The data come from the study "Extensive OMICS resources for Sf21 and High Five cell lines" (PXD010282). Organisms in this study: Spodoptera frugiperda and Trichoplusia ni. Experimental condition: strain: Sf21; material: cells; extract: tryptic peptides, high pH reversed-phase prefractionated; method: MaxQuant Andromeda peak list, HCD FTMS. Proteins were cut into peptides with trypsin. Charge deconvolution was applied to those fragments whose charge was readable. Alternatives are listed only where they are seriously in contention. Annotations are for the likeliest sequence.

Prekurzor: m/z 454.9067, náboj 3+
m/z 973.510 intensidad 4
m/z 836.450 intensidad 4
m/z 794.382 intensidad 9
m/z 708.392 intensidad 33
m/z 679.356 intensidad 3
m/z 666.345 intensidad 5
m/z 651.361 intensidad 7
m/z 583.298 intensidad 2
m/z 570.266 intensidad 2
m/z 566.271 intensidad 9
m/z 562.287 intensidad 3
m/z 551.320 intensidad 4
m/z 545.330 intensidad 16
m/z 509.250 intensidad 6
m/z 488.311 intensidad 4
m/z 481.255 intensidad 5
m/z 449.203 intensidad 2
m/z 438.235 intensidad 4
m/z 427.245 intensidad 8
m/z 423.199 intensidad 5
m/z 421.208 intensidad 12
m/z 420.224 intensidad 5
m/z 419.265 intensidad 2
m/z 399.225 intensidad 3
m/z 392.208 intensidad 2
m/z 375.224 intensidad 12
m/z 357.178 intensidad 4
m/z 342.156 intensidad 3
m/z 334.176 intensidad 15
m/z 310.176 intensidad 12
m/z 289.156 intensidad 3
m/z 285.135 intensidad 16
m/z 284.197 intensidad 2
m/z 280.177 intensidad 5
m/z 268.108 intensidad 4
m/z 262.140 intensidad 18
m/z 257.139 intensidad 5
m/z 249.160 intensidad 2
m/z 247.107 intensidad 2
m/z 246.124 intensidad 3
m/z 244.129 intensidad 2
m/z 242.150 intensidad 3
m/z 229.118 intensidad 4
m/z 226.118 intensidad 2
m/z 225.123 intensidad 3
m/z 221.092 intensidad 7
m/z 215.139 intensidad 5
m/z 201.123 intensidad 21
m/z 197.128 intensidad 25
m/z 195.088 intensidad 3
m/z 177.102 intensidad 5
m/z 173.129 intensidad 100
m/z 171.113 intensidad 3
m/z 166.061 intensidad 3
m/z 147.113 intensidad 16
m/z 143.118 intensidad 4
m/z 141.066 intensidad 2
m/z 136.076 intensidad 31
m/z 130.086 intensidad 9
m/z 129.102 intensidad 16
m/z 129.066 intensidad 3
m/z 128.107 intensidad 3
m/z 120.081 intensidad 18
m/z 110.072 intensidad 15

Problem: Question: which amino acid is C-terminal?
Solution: K, that is, lysine.

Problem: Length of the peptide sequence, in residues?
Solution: Its length is 11 residues.

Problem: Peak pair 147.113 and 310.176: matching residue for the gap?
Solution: The gap is 163.063, which matches tyrosine (Y), residue mass 163.063.

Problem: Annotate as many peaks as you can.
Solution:
imm. H 110.07
imm. F 120.08
y1-H2O 129.10
y1-NH3 130.09
imm. Y 136.08
y1 147.11
a2 215.14
b2-H2O 225.12
y2 310.18
FHG internal 342.16
DIQ internal 357.18
GIDI internal 399.23
y3-H2O 420.22
y3-NH3 421.21
HGID internal 423.20
y3 438.24
b4-H2O 509.25
y4 551.32
b5-H2O 566.27
y5 666.35
b6-H2O 679.36
b7-H2O 794.38
y7 836.45
y8 973.51

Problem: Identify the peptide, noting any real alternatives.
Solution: ELFHGIDIQYK - very high, 99%